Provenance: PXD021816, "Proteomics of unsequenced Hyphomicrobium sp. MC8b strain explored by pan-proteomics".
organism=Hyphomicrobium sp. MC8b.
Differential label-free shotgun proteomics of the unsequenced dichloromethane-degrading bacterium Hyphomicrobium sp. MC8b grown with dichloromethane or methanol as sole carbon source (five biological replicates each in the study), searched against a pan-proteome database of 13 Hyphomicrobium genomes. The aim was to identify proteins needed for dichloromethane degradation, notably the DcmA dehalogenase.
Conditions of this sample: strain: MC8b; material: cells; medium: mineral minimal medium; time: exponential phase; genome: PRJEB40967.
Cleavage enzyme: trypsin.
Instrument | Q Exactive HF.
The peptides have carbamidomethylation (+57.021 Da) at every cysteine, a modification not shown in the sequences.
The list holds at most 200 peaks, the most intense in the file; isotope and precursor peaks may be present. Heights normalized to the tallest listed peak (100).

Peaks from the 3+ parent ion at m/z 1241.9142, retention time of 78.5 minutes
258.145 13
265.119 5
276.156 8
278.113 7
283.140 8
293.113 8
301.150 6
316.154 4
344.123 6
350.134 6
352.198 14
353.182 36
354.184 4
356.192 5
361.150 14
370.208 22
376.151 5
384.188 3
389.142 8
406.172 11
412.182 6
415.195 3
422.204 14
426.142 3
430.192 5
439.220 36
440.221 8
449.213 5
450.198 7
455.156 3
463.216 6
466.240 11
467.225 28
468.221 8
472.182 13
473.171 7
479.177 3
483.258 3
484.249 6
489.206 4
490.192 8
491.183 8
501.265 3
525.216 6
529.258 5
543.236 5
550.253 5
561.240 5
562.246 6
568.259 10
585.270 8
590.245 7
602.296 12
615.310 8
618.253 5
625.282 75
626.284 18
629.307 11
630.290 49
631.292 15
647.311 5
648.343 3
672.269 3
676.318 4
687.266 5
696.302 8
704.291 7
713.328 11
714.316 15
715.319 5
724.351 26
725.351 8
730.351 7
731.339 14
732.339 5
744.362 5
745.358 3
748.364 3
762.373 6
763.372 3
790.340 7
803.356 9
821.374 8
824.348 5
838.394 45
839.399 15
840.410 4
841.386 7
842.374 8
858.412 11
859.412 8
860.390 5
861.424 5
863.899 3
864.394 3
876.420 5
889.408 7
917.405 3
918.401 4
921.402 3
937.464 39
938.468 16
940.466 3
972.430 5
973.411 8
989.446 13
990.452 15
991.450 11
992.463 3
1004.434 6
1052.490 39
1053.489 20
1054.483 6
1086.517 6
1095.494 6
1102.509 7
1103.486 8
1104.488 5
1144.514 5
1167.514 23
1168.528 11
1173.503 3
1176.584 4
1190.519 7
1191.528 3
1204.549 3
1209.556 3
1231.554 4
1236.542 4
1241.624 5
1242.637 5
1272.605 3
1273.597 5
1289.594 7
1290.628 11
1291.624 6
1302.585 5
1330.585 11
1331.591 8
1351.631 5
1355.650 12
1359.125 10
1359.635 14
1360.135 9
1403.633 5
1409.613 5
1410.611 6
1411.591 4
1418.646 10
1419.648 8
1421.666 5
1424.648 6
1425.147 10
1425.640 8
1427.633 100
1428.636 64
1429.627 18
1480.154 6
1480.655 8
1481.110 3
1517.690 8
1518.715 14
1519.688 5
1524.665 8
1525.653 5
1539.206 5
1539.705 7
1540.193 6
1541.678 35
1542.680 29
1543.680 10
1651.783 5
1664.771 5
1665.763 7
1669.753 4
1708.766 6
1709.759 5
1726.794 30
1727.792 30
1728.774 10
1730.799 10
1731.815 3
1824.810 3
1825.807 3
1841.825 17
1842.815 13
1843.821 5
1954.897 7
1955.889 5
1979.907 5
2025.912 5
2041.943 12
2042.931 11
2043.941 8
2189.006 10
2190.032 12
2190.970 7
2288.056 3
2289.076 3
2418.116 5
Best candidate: NLQNYTQMGGSLEVFSLDGKNPYDDVNVGEYEK (secure)
Mods: none
Molecular formula: C162H243N41O58S
Calculated mass: 3722.7046 Da
Mass error: +4.3 ppm
Share of listed intensity explained: 52%
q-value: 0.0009
Precursor neutral mass: 3722.721 Da
Annotation:
* 258.145 = y2-H2O
* 265.119 = int. YT
* 276.156 = y2
* 278.113 = int. NY
* 293.113 = int. EY
* 301.150 = int. DGK
* 350.134 = int. GEY
* 356.192 = b3
* 370.208 = int. VNVG
* 376.151 = int. PYD
* 406.172 = int. QNY
* 415.195 = int. DGKN
* 439.220 = y3
* 440.221 = y3 isotope
* 463.216 = int. EVFS
* 479.177 = int. GEYE
* 490.192 = int. NPYD
* 550.253 = y4-H2O
* 568.259 = y4
* 590.245 = int. PYDDV
* 625.282 = y5
* 626.284 = y5 isotope
* 704.291 = int. PYDDVN
* 714.316 = y12++
* 724.351 = y6
* 725.351 = y6 isotope
* 821.374 = y7-NH3
* 838.394 = y7
* 839.399 = y7 isotope
* 840.410 = y7 2nd isotope
* 863.899 = y15++
* 864.394 = y15++ isotope
* 937.464 = y8
* 938.468 = y8 isotope
* 1052.490 = y9
* 1053.489 = y9 isotope
* 1167.514 = y10
* 1289.594 = b12-H2O
* 1330.585 = y11
* 1331.591 = y11 isotope
* 1409.613 = y12-H2O
* 1410.611 = y12-NH3
* 1418.646 = b13-H2O
* 1419.648 = b13-H2O isotope
* 1427.633 = y12
* 1428.636 = y12 isotope
* 1429.627 = y12 2nd isotope
* 1524.665 = y13-NH3
* 1541.678 = y13
* 1542.680 = y13 isotope
* 1543.680 = y13 2nd isotope
* 1664.771 = b15-H2O
* 1665.763 = b15-NH3
* 1726.794 = y15
* 1727.792 = y15 isotope
* 1824.810 = y16-NH3
* 1825.807 = y16-NH3 isotope
* 1841.825 = y16
* 1842.815 = y16 isotope
* 1843.821 = y16 2nd isotope
* 1954.897 = y17
* 1955.889 = y17 isotope
* 1979.907 = b18-H2O
* 2041.943 = y18
* 2042.931 = y18 isotope
* 2043.941 = y18 2nd isotope
* 2189.006 = y19
* 2288.056 = y20
* 2289.076 = y20 isotope